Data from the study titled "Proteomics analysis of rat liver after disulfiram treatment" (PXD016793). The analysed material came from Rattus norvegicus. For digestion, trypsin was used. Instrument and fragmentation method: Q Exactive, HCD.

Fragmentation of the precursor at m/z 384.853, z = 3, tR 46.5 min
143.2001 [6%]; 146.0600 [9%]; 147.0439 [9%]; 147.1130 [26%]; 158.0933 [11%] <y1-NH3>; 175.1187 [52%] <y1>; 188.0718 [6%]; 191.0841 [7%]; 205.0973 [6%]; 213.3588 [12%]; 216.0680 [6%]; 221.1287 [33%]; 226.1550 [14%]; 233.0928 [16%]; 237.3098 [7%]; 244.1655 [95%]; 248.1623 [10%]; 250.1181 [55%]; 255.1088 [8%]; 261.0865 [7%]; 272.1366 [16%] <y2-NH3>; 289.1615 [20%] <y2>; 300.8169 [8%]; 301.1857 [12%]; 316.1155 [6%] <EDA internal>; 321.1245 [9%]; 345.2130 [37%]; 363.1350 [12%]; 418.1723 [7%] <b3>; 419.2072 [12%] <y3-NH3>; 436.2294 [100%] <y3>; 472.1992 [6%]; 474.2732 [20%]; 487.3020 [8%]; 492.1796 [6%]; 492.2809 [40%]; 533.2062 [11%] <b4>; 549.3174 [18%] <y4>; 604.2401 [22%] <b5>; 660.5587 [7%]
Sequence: C(+57.02)KEDAIFNR
Probability correct: 0.99
Modifications: carbamidomethylation on C1 | Calculated monoisotopic mass: 1151.5393 Da | Bond coverage: 6 of 8 | Observed mass: 1151.537 Da | Stretches of unproven order: C1-E3